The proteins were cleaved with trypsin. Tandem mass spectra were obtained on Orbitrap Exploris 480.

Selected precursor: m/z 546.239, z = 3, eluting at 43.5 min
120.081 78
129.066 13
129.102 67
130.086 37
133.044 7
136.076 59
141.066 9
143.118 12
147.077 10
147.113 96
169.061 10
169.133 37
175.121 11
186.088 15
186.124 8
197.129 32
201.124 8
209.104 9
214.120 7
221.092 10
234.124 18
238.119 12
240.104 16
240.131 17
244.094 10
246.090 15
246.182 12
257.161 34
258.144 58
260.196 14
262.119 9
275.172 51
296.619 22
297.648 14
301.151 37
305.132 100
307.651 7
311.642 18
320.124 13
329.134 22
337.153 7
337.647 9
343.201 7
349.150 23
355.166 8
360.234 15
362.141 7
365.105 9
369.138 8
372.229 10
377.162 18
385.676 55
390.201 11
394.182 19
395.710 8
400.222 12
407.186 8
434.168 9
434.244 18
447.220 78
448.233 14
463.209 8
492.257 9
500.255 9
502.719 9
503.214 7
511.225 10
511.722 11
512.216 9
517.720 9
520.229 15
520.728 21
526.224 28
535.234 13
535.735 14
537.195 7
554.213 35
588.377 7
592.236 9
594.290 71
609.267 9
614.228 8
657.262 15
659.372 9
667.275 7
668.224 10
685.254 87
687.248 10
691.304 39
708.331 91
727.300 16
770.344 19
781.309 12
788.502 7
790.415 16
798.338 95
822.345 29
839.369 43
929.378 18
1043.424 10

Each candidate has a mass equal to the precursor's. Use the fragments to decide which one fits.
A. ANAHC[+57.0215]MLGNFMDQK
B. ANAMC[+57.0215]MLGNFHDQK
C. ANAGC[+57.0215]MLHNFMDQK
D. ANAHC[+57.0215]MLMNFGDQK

Candidate D: ANAHC[+57.0215]MLMNFGDQK. b and y ions with a match: 9 for A, 4 for B, 4 for C and 15 for D.

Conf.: confident
What each peak is: y1 at 147.113; b7 at 798.338; y6 at 708.331; b6 at 685.254; immonium F at 120.081; y4 at 447.220; y5 at 594.290; y1-18 at 129.102; y2-17 at 258.144; y2 at 275.172; y7 at 839.369; y6-17 at 691.304; y1-17 at 130.086; b5 at 554.213; y2-18 at 257.161; y7-17 at 822.345; a7 at 770.344; b4 at 394.182; b4-17 at 377.162; NF-28 internal at 234.124; b8 at 929.378; MN internal at 246.090; b2 at 186.088; a6 at 657.262; y5^2 at 297.648; FGD internal at 320.124; b7-17 at 781.309; y3 at 390.201; b6-17 at 668.224; b2-17 at 169.061; DQ internal at 244.094; b9 at 1043.424; NF internal at 262.119; AH internal at 209.104; NFGD internal at 434.168; immonium C(cam) at 133.044